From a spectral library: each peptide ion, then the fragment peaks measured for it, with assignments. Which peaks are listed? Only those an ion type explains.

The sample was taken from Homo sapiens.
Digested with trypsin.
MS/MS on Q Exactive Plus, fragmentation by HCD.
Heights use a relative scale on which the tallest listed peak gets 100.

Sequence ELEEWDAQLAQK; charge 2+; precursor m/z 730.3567
- 101.071 / 12 immonium Q
- 102.055 / 43 a1
- 129.102 / 30 y1-H2O
- 130.086 / 21 y1-NH3
- 147.113 / 42 y1
- 159.091 / 49 immonium W
- 200.103 / 10 int AQ
- 215.139 / 100 a2
- 225.123 / 35 b2-H2O
- 231.098 / 8 int EE-CO
- 241.081 / 28 int EE-H2O
- 243.134 / 40 b2
- 257.162 / 11 y2-H2O
- 258.144 / 18 y2-NH3
- 259.092 / 37 int EE
- 275.171 / 17 y2
- 288.134 / 8 int EW-CO
- 298.118 / 11 int EW-H2O
- 313.188 / 10 int AQL
- 315.131 / 10 int DAQ
- 316.129 / 8 int EW
- 346.208 / 36 y3
- 354.166 / 22 b3-H2O
- 372.178 / 14 b3
- 459.292 / 35 y4
- 483.210 / 7 b4-H2O
- 501.218 / 7 b4
- 570.324 / 8 y5-NH3
- 587.344 / 11 y5
- 658.388 / 34 y6
- 669.286 / 6 b5-H2O
- 756.388 / 6 y7-NH3
- 773.415 / 54 y7
- 959.496 / 29 y8
- 1088.536 / 18 y9
- 1217.579 / 10 y10
Assignment confidence: 99%

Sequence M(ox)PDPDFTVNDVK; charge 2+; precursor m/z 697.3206
- 104.053 / 16 immonium M
- 120.081 / 38 immonium F
- 129.102 / 100 y1-H2O
- 130.086 / 49 y1-NH3
- 147.113 / 99 y1
- 181.097 / 21 b2-CH4SO
- 245.095 / 29 b2
- 246.181 / 27 y2
- 296.125 / 29 b3-CH4SO
- 360.122 / 15 b3
- 475.252 / 16 y4
- 574.322 / 12 y5
- 665.317 / 19 parent-CH4SO(2+)
- 675.373 / 11 y6
- 822.438 / 14 y7
- 1034.514 / 52 y9
- 1149.536 / 13 y10
Assignment confidence: 99%

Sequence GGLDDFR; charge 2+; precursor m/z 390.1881
- 115.050 / 8 b2
- 120.081 / 25 immonium F
- 143.118 / 26 int GL-CO
- 158.092 / 5 y1-NH3
- 171.113 / 5 int GL
- 175.119 / 23 y1
- 200.139 / 3 a3
- 201.123 / 5 int LD-CO
- 228.134 / 4 b3
- 229.118 / 4 int LD
- 305.160 / 8 y2-NH3
- 322.187 / 100 y2
- 437.214 / 20 y3
- 534.230 / 2 y4-H2O
- 535.219 / 2 y4-NH3
- 552.241 / 50 y4
- 665.324 / 8 y5
Assignment confidence: 99%